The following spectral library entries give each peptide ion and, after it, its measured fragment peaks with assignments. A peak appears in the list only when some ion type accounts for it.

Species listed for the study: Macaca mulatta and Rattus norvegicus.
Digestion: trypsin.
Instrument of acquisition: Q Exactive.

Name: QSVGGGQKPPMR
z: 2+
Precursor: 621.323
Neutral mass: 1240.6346
M/Z	I	label
101.071	18	a1
104.053	5	Imm-M
112.086	4	Imm-R-17
175.119	27	y1
186.086	4	internal GQ
188.102	6	a2
198.087	16	b2-18
199.071	5	b2-17
216.097	22	b2
297.154	16	b3-18
298.138	10	b3-17
300.128	5	internal GGGQ
315.164	4	b3
355.160	11	b4-17
403.210	14	y3
412.183	12	b5-17
464.243	17	y9^2
469.204	6	b6-17
500.263	100	y4
513.774	11	y10^2
612.323	43	precursor-18^2
612.813	59	precursor-17^2
628.355	17	y5
813.443	9	y7
870.453	14	y8
927.478	65	y9
1026.556	20	y10
Estimated probability: 99%

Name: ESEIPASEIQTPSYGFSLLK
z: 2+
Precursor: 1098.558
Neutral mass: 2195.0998
M/Z	I	label
169.097	11	internal PA
199.071	14	b2-18
201.123	4	internal SL
217.081	13	b2
238.118	5	internal PAS-18
242.149	3	internal IQ
243.133	5	internal EI
256.129	14	internal PAS
260.196	4	y2
312.155	4	internal SEI-18
328.113	49	b3-18
330.166	4	internal SEI
346.124	57	b3
385.172	40	internal PASE
431.215	4	a4
441.196	13	b4-18
459.209	4	b4
460.312	6	y4
498.258	20	internal PASEI
626.312	18	internal PASEIQ
664.403	13	y6
827.464	12	y7
843.365	5	b8
860.441	6	y16-18^2
869.464	20	y16^2
1011.550	100	y9
1112.601	42	y10
1223.641	26	y11-17
1240.654	26	y11
1353.733	22	y12
1482.781	11	y13
1569.806	21	y14
1640.825	11	y15
1719.895	5	y16-18
1737.908	79	y16
Estimated probability: 99%

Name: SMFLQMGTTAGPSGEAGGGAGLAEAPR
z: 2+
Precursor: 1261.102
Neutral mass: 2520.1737
M/Z	I	label
175.119	8	y1
185.091	2	internal PS
219.079	13	b2
233.164	3	internal FL-28
242.149	7	internal LQ
255.145	3	y2-17
261.159	7	internal FL
272.171	24	y2
343.207	26	y3
348.136	3	b3-18
366.147	35	b3
389.218	10	internal FLQ
461.218	3	b4-18
472.250	9	y4
479.231	13	b4
543.286	15	y5
589.273	2	b5-18
607.288	8	b5
713.392	12	y7
738.326	8	b6
784.425	4	y8
841.448	7	y9
898.469	10	y10
955.495	20	y11
979.431	3	b9-18
1026.526	25	y12
1155.562	4	y13
1212.594	12	y14
1299.614	3	y15
1396.677	54	y16
1435.676	4	y17-18
1453.700	100	y17
1524.731	42	y18
1625.796	32	y19
1726.840	13	y20
1765.833	8	y21-18
1783.853	40	y21
1896.901	4	y22-18
1914.890	22	y22
2025.934	4	y23-17
2042.960	7	y23
Estimated probability: 90%